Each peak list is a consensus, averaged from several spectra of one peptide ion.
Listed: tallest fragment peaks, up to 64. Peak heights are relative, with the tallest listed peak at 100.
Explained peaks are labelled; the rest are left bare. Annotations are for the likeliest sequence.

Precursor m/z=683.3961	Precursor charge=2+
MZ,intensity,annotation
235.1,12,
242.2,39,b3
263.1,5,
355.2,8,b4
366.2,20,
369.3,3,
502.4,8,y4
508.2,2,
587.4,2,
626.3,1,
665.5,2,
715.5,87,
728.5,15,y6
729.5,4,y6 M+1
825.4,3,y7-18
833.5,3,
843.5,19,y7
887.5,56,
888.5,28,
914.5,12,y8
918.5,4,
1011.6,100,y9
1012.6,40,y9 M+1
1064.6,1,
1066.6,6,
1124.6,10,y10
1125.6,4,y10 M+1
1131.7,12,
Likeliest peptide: AAVLPAN[Deamidated]LIQAQR, almost certain
Mods: deamidation on N7
Bonds covered: 6 of 12
Protein match: 6-phosphogluconate dehydrogenase, decarboxylating (gnd, P00350)
Location: 433-445
Species: Escherichia coli
Order taken from the database: A1-V3, Q10-R13

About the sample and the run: The sample analysed here came from Escherichia coli. Fragmented using HCD. Fragment m/z values are accurate only to about 0.5.